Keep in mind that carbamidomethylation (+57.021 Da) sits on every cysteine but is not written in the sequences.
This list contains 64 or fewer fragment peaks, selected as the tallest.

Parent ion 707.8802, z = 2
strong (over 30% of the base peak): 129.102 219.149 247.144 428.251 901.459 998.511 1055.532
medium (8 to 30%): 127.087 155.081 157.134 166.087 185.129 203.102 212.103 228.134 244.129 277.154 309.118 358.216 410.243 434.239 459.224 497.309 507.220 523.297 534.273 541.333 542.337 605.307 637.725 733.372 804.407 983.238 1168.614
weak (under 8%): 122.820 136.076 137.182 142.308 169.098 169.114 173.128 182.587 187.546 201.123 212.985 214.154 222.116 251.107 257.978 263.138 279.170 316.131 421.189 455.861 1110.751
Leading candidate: VFIGPPAQAIRDM
Posterior probability: 99%
Alternative assignments: none
Modifications: none
Calculated mass: 1413.7439 Da
Mass error: +1.4 ppm
Bonds covered: 9 of 12
Observed mass: 1413.746 Da
Cleavage: one end was not made by the enzyme
Residues the ladder does not order: V1-F2, R11-M13
Fragment assignments:
y(3): 421.189
y(4): 534.273
y(5): 605.307
y(6): 733.372
y(7): 804.407
y(8): 901.459
y(9): 998.511
y(10): 1055.532
y(11): 1168.614
b(2): 247.144
a(2): 219.149
int. GP-CO: 127.087
int. GP: 155.081
int. AI-CO: 157.134
int. PA: 169.098
int. AI: 185.129

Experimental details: The sample was sourced from Caenorhabditis elegans. Experimental condition: strain: syp-4::ha(ie29); gfp::cosa-1(meIs8); genotype: HA-tagged SYP-4, GFP-tagged COSA-1; material: meiotic nuclei from germline; time: young adult (48 hours after L1); medium: peptone-enriched nematode growth medium with E. coli OP50; treatment: bait: anti-HA antibody (SYP-4::HA); extract: anti-HA immunoprecipitation, in-gel digestion. Digestion protease: chymotrypsin.